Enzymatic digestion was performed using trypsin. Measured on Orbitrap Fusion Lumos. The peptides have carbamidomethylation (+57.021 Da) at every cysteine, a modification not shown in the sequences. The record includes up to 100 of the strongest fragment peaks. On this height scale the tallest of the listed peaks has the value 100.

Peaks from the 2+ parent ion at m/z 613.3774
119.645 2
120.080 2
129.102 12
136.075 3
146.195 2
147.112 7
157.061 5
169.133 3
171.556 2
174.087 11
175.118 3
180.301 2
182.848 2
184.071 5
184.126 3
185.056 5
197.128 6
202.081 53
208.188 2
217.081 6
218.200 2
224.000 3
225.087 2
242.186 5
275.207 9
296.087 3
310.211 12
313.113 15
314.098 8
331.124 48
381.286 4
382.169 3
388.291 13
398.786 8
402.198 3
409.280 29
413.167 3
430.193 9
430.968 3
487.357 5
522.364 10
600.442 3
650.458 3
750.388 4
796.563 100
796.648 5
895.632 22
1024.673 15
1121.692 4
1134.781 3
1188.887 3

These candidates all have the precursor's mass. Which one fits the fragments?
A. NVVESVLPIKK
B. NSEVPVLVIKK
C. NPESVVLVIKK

B, that is, NSEVPVLVIKK. Series b and y, matched ions: 3 for A, 12 for B and 5 for C.

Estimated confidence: 0.99
Fragment ions:
129.102,y1-H2O
147.112,y1
169.133,internal VP-CO
174.087,a2
184.071,b2-H2O
185.056,b2-NH3
197.128,internal VP
202.081,b2
217.081,internal SE
242.186,internal IK
275.207,y2
310.211,internal PVL
313.113,b3-H2O
314.098,b3-NH3
331.124,b3
388.291,y3
398.786,y7²⁺
402.198,a4
409.280,internal VPVL
413.167,b4-NH3
430.193,b4
487.357,y4
522.364,internal PVLVI
600.442,y5
650.458,internal PVLVIK
796.563,y7
895.632,y8
1024.673,y9